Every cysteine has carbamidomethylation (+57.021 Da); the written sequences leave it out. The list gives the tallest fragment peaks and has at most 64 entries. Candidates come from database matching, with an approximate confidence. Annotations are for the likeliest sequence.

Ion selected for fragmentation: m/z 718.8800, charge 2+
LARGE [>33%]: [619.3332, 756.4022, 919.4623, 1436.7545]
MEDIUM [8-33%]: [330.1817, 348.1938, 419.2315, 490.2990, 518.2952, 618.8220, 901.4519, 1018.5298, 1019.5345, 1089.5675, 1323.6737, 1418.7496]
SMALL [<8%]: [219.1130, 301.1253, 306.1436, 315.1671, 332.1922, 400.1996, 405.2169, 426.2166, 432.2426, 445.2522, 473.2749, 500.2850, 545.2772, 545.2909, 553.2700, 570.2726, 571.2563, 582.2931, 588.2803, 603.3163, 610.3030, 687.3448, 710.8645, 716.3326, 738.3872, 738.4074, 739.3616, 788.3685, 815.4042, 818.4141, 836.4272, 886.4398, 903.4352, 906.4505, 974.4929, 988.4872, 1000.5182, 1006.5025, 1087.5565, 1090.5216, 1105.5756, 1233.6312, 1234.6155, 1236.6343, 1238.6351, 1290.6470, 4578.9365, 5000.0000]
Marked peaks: 332.1922 -> y3, 619.3332 -> y6, 756.4022 -> y7, 1018.5298 -> y9, 1089.5675 -> y10, 545.2909 -> y10^2, 1236.6343 -> y11, 618.8220 -> y11^2, 1323.6737 -> y12, 348.1938 -> b3, 419.2315 -> b4, 518.2952 -> b5, 818.4141 -> b7, 919.4623 -> b8, 1006.5025 -> b9, 1105.5756 -> b10, 1233.6312 -> b11, 1290.6470 -> b12, 315.1671 -> y3-NH3, 738.3872 -> y7-H2O, 739.3616 -> y7-NH3, 1000.5182 -> y9-H2O, 610.3030 -> y11-NH3^2, 330.1817 -> b3-H2O, 500.2850 -> b5-H2O, 901.4519 -> b8-H2O, 988.4872 -> b9-H2O, 1087.5565 -> b10-H2O, 490.2990 -> a5, 1436.7545 -> precursor, 219.1130 -> FA internal, 306.1436 -> SFA internal, 400.1996 -> VYH internal, 1019.5345 -> y9 iso1
Candidate peptides:
  LSFAVYHTSVQGK	firm
Molecular formula: C66H101N17O19 | Mass error: -0.4 ppm | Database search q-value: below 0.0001 | Measured neutral mass: 1435.745 Da

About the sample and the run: The analysed material came from Adineta vaga. Enzyme used for proteolysis: trypsin. Measured on timsTOF Pro.